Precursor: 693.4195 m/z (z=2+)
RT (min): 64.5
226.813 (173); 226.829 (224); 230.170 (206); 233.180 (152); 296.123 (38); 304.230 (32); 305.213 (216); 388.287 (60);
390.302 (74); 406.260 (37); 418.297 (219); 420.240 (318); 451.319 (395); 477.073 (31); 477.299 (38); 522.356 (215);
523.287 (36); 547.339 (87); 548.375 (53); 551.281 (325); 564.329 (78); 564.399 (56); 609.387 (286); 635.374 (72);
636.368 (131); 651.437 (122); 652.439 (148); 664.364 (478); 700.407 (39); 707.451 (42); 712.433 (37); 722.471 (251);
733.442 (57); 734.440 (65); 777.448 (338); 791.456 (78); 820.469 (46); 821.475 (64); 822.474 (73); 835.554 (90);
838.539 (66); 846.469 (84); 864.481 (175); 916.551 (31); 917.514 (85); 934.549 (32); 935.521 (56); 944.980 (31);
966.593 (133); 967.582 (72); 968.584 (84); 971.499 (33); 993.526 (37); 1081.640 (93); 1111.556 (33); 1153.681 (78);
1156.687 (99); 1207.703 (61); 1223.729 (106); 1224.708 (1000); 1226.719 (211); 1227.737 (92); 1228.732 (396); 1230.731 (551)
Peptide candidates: {"(+304.21)-DMILSAK(+304.21)": 0.75, "(+304.21)-DMIISAK(+304.21)": 0.25}
The I/L forms fit the peaks equally well.
Measured neutral mass: 1384.824 Da
Peak assignments (best match): 451.32 [y1] | 522.36 [y2] | 609.39 [y3] | 722.47 [y4] | 835.55 [y5] | 966.59 [y6] | 420.24 [b1] | 551.28 [b2] | 664.36 [b3] | 777.45 [b4] | 864.48 [b5] | 935.52 [b6] | 846.47 [b5-H2O] | 917.51 [b6-H2O] | 523.29 [a2] | 636.37 [a3] | 305.21 [intact tag]

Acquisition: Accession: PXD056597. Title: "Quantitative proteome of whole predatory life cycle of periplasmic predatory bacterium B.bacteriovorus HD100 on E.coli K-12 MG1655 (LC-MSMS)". Sample organism: Bdellovibrio bacteriovorus HD100. Sample conditions: strain: HD100 and K-12 MG1655; material: cell pellet; genotype: wild type; medium: Ca/HEPES buffer. Digestion enzyme: trypsin. The peptides were measured on Orbitrap Fusion Lumos.